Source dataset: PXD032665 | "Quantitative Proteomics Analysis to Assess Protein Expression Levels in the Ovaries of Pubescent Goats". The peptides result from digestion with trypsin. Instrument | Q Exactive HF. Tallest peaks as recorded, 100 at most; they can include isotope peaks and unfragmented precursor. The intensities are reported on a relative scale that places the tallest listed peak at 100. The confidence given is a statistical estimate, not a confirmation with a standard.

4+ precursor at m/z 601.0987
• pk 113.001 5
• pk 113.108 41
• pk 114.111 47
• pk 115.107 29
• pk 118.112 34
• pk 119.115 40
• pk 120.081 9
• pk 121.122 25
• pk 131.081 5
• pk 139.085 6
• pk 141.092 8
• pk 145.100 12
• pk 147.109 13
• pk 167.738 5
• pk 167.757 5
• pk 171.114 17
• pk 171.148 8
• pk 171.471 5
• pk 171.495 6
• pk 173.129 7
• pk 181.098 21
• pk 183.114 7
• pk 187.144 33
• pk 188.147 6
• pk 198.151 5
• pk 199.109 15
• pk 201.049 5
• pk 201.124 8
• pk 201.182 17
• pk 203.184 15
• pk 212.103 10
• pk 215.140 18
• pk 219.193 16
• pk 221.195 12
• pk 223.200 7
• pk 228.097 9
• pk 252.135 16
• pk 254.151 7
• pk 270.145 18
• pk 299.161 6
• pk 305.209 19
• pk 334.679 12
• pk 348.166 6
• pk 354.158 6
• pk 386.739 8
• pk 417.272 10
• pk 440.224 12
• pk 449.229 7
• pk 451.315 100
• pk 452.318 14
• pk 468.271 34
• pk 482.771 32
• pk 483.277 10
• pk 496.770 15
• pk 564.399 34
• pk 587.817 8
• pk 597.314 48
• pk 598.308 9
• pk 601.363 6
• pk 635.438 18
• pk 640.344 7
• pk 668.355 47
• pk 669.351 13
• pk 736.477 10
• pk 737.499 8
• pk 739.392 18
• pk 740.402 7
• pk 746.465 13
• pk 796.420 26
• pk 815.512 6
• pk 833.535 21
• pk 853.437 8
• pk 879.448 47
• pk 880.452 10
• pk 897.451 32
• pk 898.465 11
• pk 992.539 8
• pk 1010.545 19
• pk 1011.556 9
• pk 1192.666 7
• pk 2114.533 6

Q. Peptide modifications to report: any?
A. Yes (an iTRAQ 8-plex tag on the N-terminus and an iTRAQ 8-plex tag on K18).

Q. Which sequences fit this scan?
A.
1) (itraq8)-YEAAGTLVTLSSAPTAIK(itraq8): 0.99

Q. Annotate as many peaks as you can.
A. reporter at 113.108 | reporter at 114.111 | reporter at 115.107 | reporter at 118.112 | reporter at 119.115 | reporter at 121.122 | int(VT-CO) at 173.129 | int(PT-H2O) at 181.098 | int(VT-H2O) at 183.114 | int(TL-CO) at 187.144 | int(TL-CO) iso1 at 188.147 | int(PT) at 199.109 | int(VT) at 201.124 | int(TL) at 215.140 | int(APT-H2O) at 252.135 | int(APT) at 270.145 | intact tag at 305.209 | y5 2+ at 417.272 | y1 at 451.315 | y1 iso1 at 452.318 | b1 at 468.271 | y2 at 564.399 | b2 at 597.314 | y3 at 635.438 | b3 at 668.355 | y4 at 736.477 | b4 at 739.392 | b4 iso1 at 740.402 | b5 at 796.420 | y5-H2O at 815.512 | y5 at 833.535 | b6-H2O at 879.448 | b6-H2O iso1 at 880.452 | b6 at 897.451 | b7-H2O at 992.539 | b7 at 1010.545 | b7 iso1 at 1011.556 | b9-H2O at 1192.666

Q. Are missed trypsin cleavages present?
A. Zero.